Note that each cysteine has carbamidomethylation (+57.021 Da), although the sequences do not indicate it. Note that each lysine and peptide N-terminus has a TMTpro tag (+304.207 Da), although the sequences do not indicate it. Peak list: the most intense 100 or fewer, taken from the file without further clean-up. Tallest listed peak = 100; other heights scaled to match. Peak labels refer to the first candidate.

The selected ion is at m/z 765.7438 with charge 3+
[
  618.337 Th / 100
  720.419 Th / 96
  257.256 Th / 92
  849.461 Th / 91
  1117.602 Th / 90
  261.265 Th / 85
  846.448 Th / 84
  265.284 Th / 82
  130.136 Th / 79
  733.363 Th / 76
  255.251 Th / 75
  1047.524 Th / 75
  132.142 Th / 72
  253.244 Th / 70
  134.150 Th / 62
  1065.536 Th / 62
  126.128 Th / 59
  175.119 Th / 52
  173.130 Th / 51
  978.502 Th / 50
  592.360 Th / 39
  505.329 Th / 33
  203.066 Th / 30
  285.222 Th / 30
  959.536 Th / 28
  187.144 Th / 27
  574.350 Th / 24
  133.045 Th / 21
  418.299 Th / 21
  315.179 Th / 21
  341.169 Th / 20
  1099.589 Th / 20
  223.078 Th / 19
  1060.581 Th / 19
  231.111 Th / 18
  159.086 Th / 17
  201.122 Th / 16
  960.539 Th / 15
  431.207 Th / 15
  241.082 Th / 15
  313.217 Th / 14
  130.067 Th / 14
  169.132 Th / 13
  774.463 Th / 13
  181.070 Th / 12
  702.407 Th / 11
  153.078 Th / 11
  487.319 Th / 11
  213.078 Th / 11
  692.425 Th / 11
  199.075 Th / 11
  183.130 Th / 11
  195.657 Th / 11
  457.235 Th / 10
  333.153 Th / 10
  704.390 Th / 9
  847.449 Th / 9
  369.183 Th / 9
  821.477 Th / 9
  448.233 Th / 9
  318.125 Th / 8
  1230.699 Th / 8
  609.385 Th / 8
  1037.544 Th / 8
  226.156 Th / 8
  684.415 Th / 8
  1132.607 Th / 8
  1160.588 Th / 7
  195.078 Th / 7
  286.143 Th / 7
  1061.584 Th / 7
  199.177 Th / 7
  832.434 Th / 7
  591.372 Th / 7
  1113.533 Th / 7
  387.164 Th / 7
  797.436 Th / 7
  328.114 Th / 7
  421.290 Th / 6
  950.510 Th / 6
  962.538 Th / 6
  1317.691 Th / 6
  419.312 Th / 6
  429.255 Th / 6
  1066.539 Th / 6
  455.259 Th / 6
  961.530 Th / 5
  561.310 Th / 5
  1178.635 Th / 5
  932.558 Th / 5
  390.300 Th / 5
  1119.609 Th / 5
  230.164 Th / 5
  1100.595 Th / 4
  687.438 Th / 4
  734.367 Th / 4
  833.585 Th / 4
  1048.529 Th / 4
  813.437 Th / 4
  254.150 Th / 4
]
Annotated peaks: tag reporter (126.13); tag reporter (130.14); tag reporter (132.14); tag reporter (134.15); int. SI-CO (173.13); y1 (175.12); int. SI (201.12); y2-NH3 (318.13); a1 (390.30); b1 (418.30); y3-NH3 (431.21); y3 (448.23); b2-H2O (487.32); b2 (505.33); y4 (561.31); b3-H2O (574.35); b3 (592.36); y5 (618.34); a4 (692.43); b4-H2O (702.41); b4 (720.42); y6 (733.36); y6 iso1 (734.37); b5-NH3 (832.43); y7 (846.45); y7 iso1 (847.45); b5 (849.46); a6 (950.51); y8 (959.54); y8 iso1 (960.54); b6 (978.50); a7 (1037.54); b7-H2O (1047.52); b7-H2O iso1 (1048.53); y9 (1060.58); y9 iso1 (1061.58); b7 (1065.54); b7 iso1 (1066.54); y10-H2O (1099.59); y10-H2O iso1 (1100.60); y10 (1117.60)
Peptide call: LSSQEESIGTLLDGIICR [99%]
Mods: only the fixed ones
Matched intensity: 60%
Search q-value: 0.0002
Protein match: EKC/KEOPS complex subunit TPRKB (H671_8g19559, A0A061HZ40)
Residues: 149-166
Protein's organism: Cricetulus griseus
Observed mass: 2294.210 Da

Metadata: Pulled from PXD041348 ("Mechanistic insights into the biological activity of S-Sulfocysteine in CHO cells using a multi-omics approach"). The analysed material came from Cricetulus griseus. The sample: run type: fraction series; strain: CHO-K1 GS; material: cells; extract: tryptic peptides, high pH reversed-phase fraction; fraction: fraction 3. Enzyme: trypsin. Tandem mass spectra were obtained on timsTOF Pro.